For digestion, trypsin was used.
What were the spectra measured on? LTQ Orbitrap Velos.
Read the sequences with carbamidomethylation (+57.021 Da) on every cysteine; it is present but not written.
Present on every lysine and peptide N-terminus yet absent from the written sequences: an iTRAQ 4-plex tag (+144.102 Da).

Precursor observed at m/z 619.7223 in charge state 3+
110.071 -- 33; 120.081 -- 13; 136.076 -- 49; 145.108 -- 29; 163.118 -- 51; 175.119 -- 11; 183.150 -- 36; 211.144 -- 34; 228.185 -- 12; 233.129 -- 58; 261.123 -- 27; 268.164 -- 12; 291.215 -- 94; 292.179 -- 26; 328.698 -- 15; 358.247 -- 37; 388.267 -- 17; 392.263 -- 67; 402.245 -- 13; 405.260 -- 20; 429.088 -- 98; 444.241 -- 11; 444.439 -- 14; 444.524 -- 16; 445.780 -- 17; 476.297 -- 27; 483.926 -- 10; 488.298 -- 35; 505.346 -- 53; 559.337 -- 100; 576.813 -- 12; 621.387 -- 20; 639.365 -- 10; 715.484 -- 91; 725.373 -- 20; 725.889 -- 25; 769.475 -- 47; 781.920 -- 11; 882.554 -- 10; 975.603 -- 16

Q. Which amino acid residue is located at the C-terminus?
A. The residue is lysine (K).

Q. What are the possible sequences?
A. {"FPVAPLIPYPLITK": 0.99}

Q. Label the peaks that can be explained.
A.
mz,ion
120.081,immonium F
136.076,immonium Y
145.108,cleaved tag
183.150,internal PL-CO
211.144,internal PL
233.129,internal PY-CO
261.123,internal PY
268.164,internal PVA
291.215,y1
292.179,b1
358.247,y5++
392.263,y2
488.298,b3
505.346,y3
559.337,b4
715.484,y5
769.475,b6
882.554,b7
975.603,y7

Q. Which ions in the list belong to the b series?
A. b1, b3, b4, b6 and b7.

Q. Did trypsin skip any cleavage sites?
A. Count: 0.

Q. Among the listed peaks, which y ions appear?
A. y1, y2, y3, y5 and y7.